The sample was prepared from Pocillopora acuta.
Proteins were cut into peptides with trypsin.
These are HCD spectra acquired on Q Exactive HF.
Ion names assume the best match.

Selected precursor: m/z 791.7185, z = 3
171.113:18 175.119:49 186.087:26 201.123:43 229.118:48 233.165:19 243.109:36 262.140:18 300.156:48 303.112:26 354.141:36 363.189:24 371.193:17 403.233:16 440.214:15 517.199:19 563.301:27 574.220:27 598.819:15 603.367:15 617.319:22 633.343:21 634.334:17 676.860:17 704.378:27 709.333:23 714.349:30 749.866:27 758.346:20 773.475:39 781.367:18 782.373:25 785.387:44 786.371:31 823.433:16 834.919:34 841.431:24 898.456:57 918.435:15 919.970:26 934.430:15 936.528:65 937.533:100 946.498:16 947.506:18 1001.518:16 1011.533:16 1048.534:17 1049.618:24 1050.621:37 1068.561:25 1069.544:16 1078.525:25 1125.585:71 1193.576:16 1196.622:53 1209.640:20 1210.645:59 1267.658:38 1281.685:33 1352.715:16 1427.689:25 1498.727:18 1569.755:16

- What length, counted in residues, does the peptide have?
  Residue count: 24.

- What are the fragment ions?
  y1 175.119; y3 403.233; y5 633.343; y6 704.378; y7 841.431; y8 898.456; y9 1011.533; y10 1068.561; y11 1125.585; y11(2+) 563.301; y12 1196.622; y12(2+) 598.819; y13 1267.658; y13(2+) 634.334; y14 1427.689; y14(2+) 714.349; y15 1498.727; y15(2+) 749.866; y16 1569.755; y16(2+) 785.387; y17(2+) 834.919; y19(2+) 919.970; y20(2+) 1001.518; y7-H2O 823.433; b4-H2O 354.141; b5-H2O 517.199; b6-H2O 574.220; b8-H2O 786.371; int(GL) 171.113; int(GQ) 186.087; int(GGQ) 243.109; int(AAC(cam)) 303.112

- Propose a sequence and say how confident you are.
  EGGQYGLVAAC(cam)AAGGLGHAMVVER - confident
Probable second peptide in the scan: DLAAC(cam)IYGLSNVKR (2+), giving b2 229.118; b3 300.156; b4 371.193; y8 936.528; y9 1049.618; y10 1209.640